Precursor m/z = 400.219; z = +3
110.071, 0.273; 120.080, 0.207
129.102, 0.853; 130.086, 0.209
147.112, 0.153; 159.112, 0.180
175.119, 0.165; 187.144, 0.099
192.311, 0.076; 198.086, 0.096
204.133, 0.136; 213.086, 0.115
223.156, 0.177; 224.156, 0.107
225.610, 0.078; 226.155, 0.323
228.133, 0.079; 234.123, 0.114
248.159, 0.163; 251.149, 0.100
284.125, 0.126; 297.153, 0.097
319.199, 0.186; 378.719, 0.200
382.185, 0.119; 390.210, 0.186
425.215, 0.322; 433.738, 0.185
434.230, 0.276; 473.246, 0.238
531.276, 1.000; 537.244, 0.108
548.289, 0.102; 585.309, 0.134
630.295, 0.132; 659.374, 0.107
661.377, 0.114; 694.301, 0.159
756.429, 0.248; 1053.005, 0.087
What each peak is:
y1 +K	147.11
y2 +T	248.16
y3 +A	319.20
y4 +D	434.23
y5 +P	531.28
y6 +K	659.37
y7 +P	756.43
y7 2+	378.72
y1-H2O	129.10
y1-NH3	130.09
y8-H2O 2+	433.74
b2-H2O	198.09
b3-H2O	297.15
b4-H2O	425.22
int PD	213.09
int PK	226.16
int VQ	228.13
int PDA	284.13
Peptide: QSVQPKPDATK
Probability: 99%
Alternative assignments: -
Mods: none
Molecular formula: C51H87N15O18
Calculated mass: 1197.6354 Da
Cleavages seen: 7 of 10
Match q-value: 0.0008
Order taken from the database: Q1-Q4

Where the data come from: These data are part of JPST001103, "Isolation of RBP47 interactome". The sample is from Arabidopsis thaliana. Leaf extracts immunoprecipitated with anti-GFP magnetic beads (µMACS), on-bead trypsin digestion, stage-tip desalting; nanoLC C18 (Waters BEH, 25 cm) on Orbitrap Eclipse, DDA HCD, label-free iBAQ quantification in MaxQuant. Digestion was done with trypsin.